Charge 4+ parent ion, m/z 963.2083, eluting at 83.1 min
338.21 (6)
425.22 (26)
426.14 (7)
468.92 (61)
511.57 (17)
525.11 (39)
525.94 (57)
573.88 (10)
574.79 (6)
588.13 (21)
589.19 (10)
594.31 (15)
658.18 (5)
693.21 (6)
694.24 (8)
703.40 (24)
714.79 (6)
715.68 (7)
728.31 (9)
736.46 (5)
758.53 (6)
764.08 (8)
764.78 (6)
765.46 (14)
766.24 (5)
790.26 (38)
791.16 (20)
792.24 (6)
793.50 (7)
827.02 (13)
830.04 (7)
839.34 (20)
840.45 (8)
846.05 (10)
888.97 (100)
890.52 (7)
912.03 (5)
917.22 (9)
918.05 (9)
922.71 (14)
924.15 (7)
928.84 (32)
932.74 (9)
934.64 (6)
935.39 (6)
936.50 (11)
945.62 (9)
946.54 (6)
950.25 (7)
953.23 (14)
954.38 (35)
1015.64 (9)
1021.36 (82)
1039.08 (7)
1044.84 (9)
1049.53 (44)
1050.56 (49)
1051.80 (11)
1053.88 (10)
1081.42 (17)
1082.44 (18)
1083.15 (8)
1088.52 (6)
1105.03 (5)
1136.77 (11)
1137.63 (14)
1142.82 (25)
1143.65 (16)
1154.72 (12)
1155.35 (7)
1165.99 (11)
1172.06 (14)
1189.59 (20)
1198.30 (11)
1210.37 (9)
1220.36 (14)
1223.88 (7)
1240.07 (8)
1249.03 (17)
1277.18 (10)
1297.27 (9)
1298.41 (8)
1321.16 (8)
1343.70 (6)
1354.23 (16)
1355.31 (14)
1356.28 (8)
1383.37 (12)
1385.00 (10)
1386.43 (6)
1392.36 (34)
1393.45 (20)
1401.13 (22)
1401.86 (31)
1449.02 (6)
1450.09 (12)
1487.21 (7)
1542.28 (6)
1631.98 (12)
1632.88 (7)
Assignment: [+229.1629]-HQVVQDLPPANTFVGTGDTTSTGSEQYSDYSYR (99%)
Modifications: a TMT 6/10/11-plex tag on the N-terminus
Precursor error: +1.9 ppm
Observed mass: 3848.804 Da
Order not shown by the fragments: H1-V3, V4-D6, P9-N11, F13-V14, T16-D18, Y32-R33
What each peak is: 338.21 -> y2+; 425.22 -> y3+; 426.14 -> y3+ isotope; 468.92 -> b6++; 525.11 -> b7++; 573.88 -> b8++; 588.13 -> y4+; 589.19 -> y4+ isotope; 594.31 -> b3+; 703.40 -> y5+; 714.79 -> b11++; 728.31 -> y12++; 765.46 -> b12++; 790.26 -> y6+; 791.16 -> y6+ isotope; 888.97 -> b14++; 917.22 -> b15++; 936.50 -> b6+; 953.23 -> y7+; 1049.53 -> b7+; 1053.88 -> b18++; 1081.42 -> y8+; 1154.72 -> b20++; 1189.59 -> b21-NH3++ or b21-H2O++; 1198.30 -> b21++; 1210.37 -> y9+; 1240.07 -> b22-NH3++ or b22-H2O++; 1249.03 -> b22++; 1277.18 -> b23++; 1321.16 -> b24++; 1343.70 -> y25-H2O++; 1385.00 -> b25++; 1401.13 -> y26++; 1631.98 -> b29++

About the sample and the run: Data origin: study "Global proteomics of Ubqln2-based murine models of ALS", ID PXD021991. The study covers Homo sapiens and Mus musculus. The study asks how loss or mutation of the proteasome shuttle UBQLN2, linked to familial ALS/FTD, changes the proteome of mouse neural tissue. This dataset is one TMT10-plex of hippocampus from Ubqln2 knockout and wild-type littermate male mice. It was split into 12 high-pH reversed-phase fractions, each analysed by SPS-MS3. Conditions of this sample: material: hippocampus; tmt channels: Ubqln2 knockout and wild type littermates mixed; method: TMT10-plex SPS-MS3, Orbitrap Fusion; fraction: 1. The sample was digested using trypsin. The fragmentation method was CID. Fragments were measured at unit resolution, so match them within 0.5 m/z.